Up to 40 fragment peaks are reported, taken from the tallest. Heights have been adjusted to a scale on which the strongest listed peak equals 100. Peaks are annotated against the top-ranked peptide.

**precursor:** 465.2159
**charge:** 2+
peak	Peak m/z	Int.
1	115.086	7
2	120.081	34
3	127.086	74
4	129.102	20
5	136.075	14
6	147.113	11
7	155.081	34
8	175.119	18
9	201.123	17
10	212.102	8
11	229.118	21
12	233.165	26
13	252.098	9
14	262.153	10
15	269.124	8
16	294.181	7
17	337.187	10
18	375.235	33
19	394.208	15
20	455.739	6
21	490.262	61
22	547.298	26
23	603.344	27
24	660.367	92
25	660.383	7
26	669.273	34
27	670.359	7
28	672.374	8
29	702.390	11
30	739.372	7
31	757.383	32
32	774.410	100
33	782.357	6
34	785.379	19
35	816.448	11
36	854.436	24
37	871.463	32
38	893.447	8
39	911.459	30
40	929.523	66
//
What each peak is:
- 120.081: imm F
- 129.102: y1-H2O
- 136.075: imm Y
- 147.113: y1
- 233.165: a2
- 669.273: y5
- 782.357: y6
Hits: {"FIYDEDK": 0.90}
Modified residues: none; Molecular formula: C43H60N8O15; Calculated mass: 928.4178 Da; Precursor error: -0.6 ppm; Bonds covered: 3 of 6; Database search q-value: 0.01; Precursor neutral mass: 928.417 Da; Order not fixed by the main ion series: Y3-D6

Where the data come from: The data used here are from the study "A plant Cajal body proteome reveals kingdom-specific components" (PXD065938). The sample comes from Nicotiana benthamiana. Sample details: material: leaf nuclear fractions and isolated Cajal bodies; extract: fluorescence-activated sorted nuclei and particles, crosslink reversed; method: label-free, Orbitrap Exploris 480, top20 HCD; pooled peak list. Digestion of the proteins employed trypsin. Fragments with a clear isotope pattern were recalculated as singly charged ions.